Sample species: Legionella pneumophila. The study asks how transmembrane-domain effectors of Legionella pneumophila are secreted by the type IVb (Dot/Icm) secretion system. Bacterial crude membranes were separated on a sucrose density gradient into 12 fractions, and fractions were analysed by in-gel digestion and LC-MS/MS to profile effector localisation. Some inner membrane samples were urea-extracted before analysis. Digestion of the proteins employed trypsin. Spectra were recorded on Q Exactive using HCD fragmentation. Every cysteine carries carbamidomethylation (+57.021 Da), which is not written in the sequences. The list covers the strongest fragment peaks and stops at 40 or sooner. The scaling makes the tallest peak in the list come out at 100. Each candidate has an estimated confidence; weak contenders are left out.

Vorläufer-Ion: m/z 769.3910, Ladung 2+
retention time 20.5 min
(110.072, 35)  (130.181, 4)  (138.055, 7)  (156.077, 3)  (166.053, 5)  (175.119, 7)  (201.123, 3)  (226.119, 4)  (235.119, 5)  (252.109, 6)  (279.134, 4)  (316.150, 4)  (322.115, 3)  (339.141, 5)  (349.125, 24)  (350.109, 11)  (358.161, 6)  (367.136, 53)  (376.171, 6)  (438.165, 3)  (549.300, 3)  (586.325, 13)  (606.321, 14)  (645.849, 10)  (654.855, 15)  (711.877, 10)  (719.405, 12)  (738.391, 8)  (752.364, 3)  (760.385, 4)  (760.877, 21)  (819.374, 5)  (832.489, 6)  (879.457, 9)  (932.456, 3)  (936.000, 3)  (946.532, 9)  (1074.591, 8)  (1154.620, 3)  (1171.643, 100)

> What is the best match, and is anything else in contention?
{"DNHPQNLLGSTSVR": "99%"}

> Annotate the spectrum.
| m/z | ion |
|---|---|
| 1171.643 | y11 |
| 367.136 | b3 |
| 110.072 | imm. H |
| 349.125 | b3-H2O |
| 760.877 | prec-NH3(2+) |
| 654.855 | y12(2+) |
| 606.321 | y6 |
| 586.325 | y11(2+) |
| 719.405 | y7 |
| 350.109 | b3-NH3 |
| 711.877 | y13(2+) |
| 645.849 | y12-H2O(2+) |
| 946.532 | y9 |
| 1074.591 | y10 |
| 175.119 | y1 |
| 832.489 | y8 |
| 252.109 | int. NH |
| 339.141 | a3 |
| 819.374 | b7 |
| 235.119 | int. HP |
| 226.119 | int. PQ |
| 760.385 | prec-H2O(2+) |
| 932.456 | b8 |
| 1154.620 | y11-NH3 |
| 549.300 | y5 |

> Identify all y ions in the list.
y1, y5, y6, y7, y8, y9, y10, y11, y12 and y13.

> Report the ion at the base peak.
m/z 1171.643 is y11: the last 11 residues (PQNLLGSTSVR), charge 1+.

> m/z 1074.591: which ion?
m/z 1074.591 is labelled y10, which refers to the last 10 residues (QNLLGSTSVR), charge 1+.

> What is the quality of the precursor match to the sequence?
Theoretical m/z = 769.3895, thus error = +1.9 ppm.